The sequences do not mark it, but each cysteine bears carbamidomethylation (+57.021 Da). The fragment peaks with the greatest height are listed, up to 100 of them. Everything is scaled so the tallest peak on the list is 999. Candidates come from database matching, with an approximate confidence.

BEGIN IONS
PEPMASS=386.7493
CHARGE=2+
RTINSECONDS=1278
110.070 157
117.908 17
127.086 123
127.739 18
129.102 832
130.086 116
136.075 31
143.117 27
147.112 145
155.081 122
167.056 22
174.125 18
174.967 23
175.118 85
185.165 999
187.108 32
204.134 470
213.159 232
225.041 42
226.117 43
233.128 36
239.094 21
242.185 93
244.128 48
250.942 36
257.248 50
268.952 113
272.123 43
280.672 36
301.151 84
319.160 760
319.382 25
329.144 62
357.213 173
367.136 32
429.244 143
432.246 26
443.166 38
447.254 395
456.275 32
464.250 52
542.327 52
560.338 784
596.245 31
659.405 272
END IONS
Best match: LVIKDGK (high)
Modifications: none; Theoretical neutral mass: 771.4854 Da; Explained intensity: 81%; Bonds covered: 6 of 6; Source protein: Lipoprotein (HMPREF9195_01444, A0AA87NQL0); Stretches of unproven order: none
Explained peaks:
| m/z | ion |
|---|---|
| 129.102 | y1-H2O |
| 130.086 | y1-NH3 |
| 147.112 | y1 |
| 185.165 | a2 |
| 187.108 | y2-NH3 |
| 204.134 | y2 |
| 213.159 | b2 |
| 242.185 | internal IK |
| 244.128 | internal KD |
| 280.672 | y5^2 |
| 301.151 | y3-H2O |
| 319.160 | y3 |
| 357.213 | internal IKD |
| 429.244 | y4-H2O |
| 447.254 | y4 |
| 542.327 | y5-H2O |
| 560.338 | y5 |
| 659.405 | y6 |

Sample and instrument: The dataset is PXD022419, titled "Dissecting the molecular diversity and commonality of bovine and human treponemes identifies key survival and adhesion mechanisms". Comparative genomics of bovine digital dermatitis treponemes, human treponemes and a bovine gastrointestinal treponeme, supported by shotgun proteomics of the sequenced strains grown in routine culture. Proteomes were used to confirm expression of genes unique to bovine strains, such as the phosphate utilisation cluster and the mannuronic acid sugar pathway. Conditions of this sample: material: cell pellet. Protease for the digest: trypsin. Instrument used: Q Exactive.